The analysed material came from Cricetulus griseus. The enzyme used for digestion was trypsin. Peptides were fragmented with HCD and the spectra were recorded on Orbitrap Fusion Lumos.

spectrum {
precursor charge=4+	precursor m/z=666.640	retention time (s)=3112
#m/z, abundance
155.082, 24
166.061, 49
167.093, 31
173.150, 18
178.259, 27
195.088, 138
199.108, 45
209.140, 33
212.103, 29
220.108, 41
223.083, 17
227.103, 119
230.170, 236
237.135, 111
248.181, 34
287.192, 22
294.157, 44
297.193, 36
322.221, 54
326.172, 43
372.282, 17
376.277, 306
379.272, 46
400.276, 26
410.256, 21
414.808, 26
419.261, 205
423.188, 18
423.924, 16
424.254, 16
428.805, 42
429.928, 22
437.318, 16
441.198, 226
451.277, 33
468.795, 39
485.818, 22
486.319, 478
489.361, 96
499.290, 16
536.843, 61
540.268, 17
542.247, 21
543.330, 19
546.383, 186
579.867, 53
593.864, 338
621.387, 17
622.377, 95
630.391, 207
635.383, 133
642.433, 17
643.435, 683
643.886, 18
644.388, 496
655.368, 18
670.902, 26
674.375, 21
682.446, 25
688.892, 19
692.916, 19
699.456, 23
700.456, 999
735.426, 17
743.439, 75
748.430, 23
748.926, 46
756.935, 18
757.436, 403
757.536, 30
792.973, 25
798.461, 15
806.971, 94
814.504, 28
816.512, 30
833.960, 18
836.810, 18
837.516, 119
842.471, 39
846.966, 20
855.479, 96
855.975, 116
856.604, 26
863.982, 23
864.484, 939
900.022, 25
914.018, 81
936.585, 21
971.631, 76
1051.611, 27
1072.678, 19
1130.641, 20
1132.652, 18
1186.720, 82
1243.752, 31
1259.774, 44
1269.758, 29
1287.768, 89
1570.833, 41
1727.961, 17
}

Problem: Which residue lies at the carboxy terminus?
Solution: K, that is, lysine.

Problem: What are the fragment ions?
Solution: int. GP = 155.082 | int. HG-CO = 167.093 | int. HG = 195.088 | int. TP = 199.108 | int. VH-CO = 209.140 | int. GPG = 212.103 | int. PE = 227.103 | cleaved tag = 230.170 | int. VH = 237.135 | b_1 = 287.192 | int. VHG = 294.157 | y_4++ = 322.221 | int. PEV = 326.172 | a_2 = 372.282 | y_1 = 376.277 | b_3++ = 379.272 | b_2 = 400.276 | y_6++ = 419.261 | b_4++ = 428.805 | int. PEVD = 441.198 | y_7++ = 468.795 | b_5++ = 486.319 | y_2 = 489.361 | b_6++ = 536.843 | int. PEVDV = 540.268 | y_3 = 546.383 | b_7++ = 593.864 | b_8-H2O++ = 635.383 | y_4 = 643.435 | b_8++ = 644.388 | b_14+++ = 655.368 | b_15+++ = 674.375 | y_11++ = 688.892 | b_9++ = 692.916 | y_5 = 700.456 | b_10-H2O++ = 748.430 | b_10-NH3++ = 748.926 | b_10++ = 757.436 | b_3 = 757.536 | b_11-NH3++ = 798.461 | b_11++ = 806.971 | y_6 = 837.516 | y_14++ = 846.966 | b_12-H2O++ = 855.479 | b_12-NH3++ = 855.975 | b_4 = 856.604 | b_12++ = 864.484 | b_13++ = 914.018 | y_7 = 936.585 | b_5 = 971.631 | y_8 = 1051.611 | b_6 = 1072.678 | b_7 = 1186.720 | a_8 = 1259.774 | b_8-H2O = 1269.758 | b_8 = 1287.768 | b_12 = 1727.961

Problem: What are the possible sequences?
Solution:
  [+229.1629]-GLK[+229.1629]VDTNTPEVDVHGPGLK[+229.1629] (high)

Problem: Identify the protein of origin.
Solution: Neuroblast differentiation-associated protein AHNAK isoform X20 (Ahnak, A0A9J7GVT0), residues 730 to 748 (not unique: other genes encoding it, 1).

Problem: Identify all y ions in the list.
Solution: y1, y2, y3, y4, y5, y6, y7, y8, y11 and y14.

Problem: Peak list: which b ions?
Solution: b1, b2, b3, b4, b5, b6, b7, b8, b9, b10, b11, b12, b13, b14 and b15.